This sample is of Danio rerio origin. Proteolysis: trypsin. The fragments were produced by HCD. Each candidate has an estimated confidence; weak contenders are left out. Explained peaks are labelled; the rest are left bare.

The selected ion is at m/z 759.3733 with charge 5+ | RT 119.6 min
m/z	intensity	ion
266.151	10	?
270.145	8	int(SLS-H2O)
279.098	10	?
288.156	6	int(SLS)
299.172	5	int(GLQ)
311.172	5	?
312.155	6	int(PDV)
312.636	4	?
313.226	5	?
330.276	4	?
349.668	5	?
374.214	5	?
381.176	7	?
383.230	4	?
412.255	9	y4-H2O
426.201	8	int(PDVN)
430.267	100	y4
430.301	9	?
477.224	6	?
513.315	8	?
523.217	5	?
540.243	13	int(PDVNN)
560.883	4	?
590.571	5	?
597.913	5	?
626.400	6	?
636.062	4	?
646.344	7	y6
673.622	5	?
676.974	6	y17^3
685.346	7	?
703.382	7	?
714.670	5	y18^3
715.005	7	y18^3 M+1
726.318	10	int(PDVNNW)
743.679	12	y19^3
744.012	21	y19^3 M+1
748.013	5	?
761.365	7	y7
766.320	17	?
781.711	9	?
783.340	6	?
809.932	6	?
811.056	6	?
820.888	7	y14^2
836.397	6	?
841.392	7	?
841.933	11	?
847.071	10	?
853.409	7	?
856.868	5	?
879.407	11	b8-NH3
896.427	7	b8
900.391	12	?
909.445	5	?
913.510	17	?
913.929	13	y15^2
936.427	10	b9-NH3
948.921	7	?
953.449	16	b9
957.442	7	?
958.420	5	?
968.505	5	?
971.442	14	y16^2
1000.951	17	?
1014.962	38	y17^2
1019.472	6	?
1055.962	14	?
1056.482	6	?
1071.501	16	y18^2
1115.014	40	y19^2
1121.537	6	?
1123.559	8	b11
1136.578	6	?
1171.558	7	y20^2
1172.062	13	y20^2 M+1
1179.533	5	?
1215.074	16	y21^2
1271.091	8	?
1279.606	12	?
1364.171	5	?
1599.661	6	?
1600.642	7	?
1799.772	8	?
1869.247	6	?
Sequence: GLPDVNNWGLGLQSLSLSDWERPWSSHDTDPSVK
Confidence: fairly confident, 90%
Other contenders: none
Mods: none
Mass error: +3.2 ppm
Intensity explained: 53%
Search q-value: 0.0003
Order taken from the database: G1-W8, L10-G11, L12-Q13, E21-H27, T29-D30, P31-K34